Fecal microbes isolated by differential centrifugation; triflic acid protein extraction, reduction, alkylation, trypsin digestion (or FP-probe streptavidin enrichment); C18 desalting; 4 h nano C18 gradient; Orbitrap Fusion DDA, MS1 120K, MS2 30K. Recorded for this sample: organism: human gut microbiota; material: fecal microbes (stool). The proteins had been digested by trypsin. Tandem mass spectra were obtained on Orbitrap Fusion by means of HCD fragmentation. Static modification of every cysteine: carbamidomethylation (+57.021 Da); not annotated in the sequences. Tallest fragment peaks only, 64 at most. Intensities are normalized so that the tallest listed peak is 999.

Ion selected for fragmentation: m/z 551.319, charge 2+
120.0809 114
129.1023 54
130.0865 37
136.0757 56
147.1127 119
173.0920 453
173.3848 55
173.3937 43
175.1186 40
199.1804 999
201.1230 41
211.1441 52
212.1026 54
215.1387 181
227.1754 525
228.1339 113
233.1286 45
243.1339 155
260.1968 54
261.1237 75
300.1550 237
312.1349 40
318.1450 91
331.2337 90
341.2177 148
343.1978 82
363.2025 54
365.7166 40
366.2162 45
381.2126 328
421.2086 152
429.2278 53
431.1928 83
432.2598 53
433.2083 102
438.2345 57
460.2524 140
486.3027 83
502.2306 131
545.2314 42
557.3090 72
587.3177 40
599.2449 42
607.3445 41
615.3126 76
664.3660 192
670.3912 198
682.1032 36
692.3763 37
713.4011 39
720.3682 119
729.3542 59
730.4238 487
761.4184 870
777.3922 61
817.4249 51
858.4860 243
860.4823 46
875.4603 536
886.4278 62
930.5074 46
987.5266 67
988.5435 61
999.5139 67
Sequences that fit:
- LLNPGFEAIK - almost certain
Modified residues: none | Formula: C52H84N12O14 | Calculated monoisotopic mass: 1100.6230 Da | Intensity explained: 53% | Cleavages seen: 8 of 9 | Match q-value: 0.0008 | Order not shown by the fragments: F6-E7
Ions assigned: 120.0809: imm F | 129.1023: y_1-H2O+ | 130.0865: y_1-NH3+ | 147.1127: y_1+ | 199.1804: a_2+ | 212.1026: internal NP | 227.1754: b_2+ | 228.1339: internal LN | 260.1968: y_2+ | 331.2337: y_3+ | 341.2177: b_3+ | 381.2126: y_7++ | 429.2278: y_8-H2O++ | 431.1928: internal PGFE | 438.2345: y_8++ | 502.2306: internal PGFEA | 607.3445: y_5+ | 615.3126: internal PGFEAI | 664.3660: y_6+ | 761.4184: y_7+ | 875.4603: y_8+ | 988.5435: y_9+